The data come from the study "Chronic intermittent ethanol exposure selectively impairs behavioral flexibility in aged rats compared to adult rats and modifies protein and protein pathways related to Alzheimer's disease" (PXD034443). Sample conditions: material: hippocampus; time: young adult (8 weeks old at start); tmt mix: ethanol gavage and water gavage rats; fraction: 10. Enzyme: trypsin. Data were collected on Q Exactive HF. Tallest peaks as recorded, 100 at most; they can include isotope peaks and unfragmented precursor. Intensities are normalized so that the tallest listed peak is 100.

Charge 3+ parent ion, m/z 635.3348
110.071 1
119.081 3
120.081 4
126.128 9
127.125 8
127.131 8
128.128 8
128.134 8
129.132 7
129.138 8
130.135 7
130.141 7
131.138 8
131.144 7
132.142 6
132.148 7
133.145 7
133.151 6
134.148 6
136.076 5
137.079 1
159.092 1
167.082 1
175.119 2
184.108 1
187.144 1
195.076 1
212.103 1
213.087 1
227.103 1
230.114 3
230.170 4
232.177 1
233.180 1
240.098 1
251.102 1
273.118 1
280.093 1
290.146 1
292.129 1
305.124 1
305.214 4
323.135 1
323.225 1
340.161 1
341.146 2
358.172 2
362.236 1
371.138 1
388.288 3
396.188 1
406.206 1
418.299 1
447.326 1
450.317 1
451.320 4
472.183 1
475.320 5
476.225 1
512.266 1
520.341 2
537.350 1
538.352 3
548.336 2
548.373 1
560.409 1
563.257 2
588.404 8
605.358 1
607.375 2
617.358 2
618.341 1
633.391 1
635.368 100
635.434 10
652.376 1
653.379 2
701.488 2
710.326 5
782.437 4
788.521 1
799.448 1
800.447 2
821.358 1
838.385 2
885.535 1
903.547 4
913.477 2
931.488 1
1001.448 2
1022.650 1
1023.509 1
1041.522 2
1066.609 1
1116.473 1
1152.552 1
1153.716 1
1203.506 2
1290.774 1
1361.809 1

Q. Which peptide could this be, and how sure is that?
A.
1) (+304.21)-GLLLSDYQFSWDR | 0.99

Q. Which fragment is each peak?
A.
Imm-F: 120.081
tag reporter: 126.128
tag reporter: 127.125
tag reporter: 127.131
tag reporter: 128.128
tag reporter: 128.134
tag reporter: 129.132
tag reporter: 129.138
tag reporter: 130.135
tag reporter: 130.141
tag reporter: 131.138
tag reporter: 131.144
tag reporter: 132.142
tag reporter: 132.148
tag reporter: 133.145
tag reporter: 133.151
tag reporter: 134.148
Imm-Y: 136.076
Imm-Y isotope: 137.079
Imm-W: 159.092
y1: 175.119
y2-NH3: 273.118
y2: 290.146
YQ internal: 292.129
intact tag: 305.214
b1: 362.236
a2: 447.326
b2: 475.320
y3: 476.225
a3: 560.409
y4: 563.257
b3: 588.404
b4: 701.488
y5: 710.326
b5: 788.521
y6-NH3: 821.358
y6: 838.385
b6-H2O: 885.535
b6: 903.547
y7: 1001.448
b7: 1066.609
y8: 1116.473
y9: 1203.506

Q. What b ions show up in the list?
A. b1, b2, b3, b4, b5, b6 and b7.

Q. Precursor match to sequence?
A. Error +1.3 ppm vs. calculated m/z 635.3340.

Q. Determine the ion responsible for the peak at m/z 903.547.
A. It is b6 at m/z 903.547: the first 6 residues (GLLLSD), charge 1+.